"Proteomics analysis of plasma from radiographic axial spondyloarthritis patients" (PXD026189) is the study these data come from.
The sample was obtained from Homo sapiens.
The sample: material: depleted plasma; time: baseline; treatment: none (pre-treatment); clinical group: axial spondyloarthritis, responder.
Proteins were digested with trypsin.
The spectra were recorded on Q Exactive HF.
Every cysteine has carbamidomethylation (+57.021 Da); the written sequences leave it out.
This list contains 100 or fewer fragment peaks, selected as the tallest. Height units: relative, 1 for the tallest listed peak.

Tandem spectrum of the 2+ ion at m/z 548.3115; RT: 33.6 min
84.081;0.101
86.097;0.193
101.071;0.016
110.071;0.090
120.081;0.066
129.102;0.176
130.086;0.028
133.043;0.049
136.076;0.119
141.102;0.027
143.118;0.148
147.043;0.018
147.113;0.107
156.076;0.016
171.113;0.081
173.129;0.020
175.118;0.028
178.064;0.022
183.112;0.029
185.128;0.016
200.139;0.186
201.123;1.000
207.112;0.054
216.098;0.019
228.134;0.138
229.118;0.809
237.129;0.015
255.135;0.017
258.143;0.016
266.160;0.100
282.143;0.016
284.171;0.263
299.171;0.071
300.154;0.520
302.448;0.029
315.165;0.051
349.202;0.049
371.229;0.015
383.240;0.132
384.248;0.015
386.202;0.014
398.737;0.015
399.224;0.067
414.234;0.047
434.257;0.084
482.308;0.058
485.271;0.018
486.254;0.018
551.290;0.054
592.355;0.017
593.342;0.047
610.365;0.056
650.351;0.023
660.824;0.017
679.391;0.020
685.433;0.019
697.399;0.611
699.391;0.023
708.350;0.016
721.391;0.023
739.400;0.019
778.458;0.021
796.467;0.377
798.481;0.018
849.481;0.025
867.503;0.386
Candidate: N[+0.9840]LAVSQVVHK, very high
Calculated mass: 1094.6084 Da; Error: +0.0 ppm; Bond coverage: 8 of 9; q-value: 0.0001; Source protein: Alpha-1-antichymotrypsin (SERPINA3, P01011); Residues: 351-360; Species: Homo sapiens; Residues whose order the peaks leave open: N1-L2
Fragment ions: imm. K-17 (84.081), imm. L/I (86.097), imm. Q (101.071), imm. H (110.071), y1-18 (129.102), y1-17 (130.086), int AV-28 (143.118), y1 (147.113), int AV (171.113), int LA (185.128), int QV-28 (200.139), a2 (201.123), int SQ (216.098), int QV (228.134), b2 (229.118), int AVS (258.143), y2-18 (266.160), b3-18 (282.143), y2 (284.171), b3 (300.154), int VSQ (315.165), y6^2 (349.202), a4 (371.229), y3 (383.240), int AVSQ (386.202), y7^2 (398.737), b4 (399.224), int VSQV (414.234), y8^2 (434.257), y4 (482.308), b5 (486.254), y5-17 (593.342), y5 (610.365), y6-18 (679.391), y6 (697.399), y7-18 (778.458), y7 (796.467), y8 (867.503)